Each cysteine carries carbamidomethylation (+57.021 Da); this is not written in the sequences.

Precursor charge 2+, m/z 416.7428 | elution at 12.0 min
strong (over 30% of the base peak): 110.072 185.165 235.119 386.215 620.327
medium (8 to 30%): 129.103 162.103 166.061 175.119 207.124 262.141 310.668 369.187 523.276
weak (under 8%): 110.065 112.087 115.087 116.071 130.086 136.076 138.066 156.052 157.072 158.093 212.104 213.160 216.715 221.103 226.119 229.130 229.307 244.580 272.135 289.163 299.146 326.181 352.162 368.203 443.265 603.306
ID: VLPHPNR
Conf.: 0.99
PTMs: none | Precursor error: -0.6 ppm | Bonds covered: 5 of 6 | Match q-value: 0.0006 | Protein match: Y-box-binding protein 3 (YBX3, P16989) | Position in protein: 252-258 | Protein's organism: Homo sapiens | Precursor neutral mass: 831.471 Da | Residues the ladder does not order: V1-L2
What each peak is: 175.119 -> y1; 289.163 -> y2; 386.215 -> y3; 523.276 -> y4; 262.141 -> y4++; 620.327 -> y5; 310.668 -> y5++; 213.160 -> b2; 158.093 -> y1-NH3; 272.135 -> y2-NH3; 368.203 -> y3-H2O; 369.187 -> y3-NH3; 603.306 -> y5-NH3; 185.165 -> a2; 207.124 -> int(PH-CO); 212.104 -> int(PN); 235.119 -> int(PH); 110.072 -> H immonium; 112.087 -> R-NH3 immonium

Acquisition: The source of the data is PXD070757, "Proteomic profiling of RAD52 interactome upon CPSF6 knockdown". The sample analysed here came from Homo sapiens. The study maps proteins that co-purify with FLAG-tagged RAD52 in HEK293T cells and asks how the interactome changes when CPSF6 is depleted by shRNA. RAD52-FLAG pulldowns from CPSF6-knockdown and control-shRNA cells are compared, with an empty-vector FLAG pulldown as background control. Digestion was done with trypsin. Instrument: Q Exactive; fragmentation: HCD.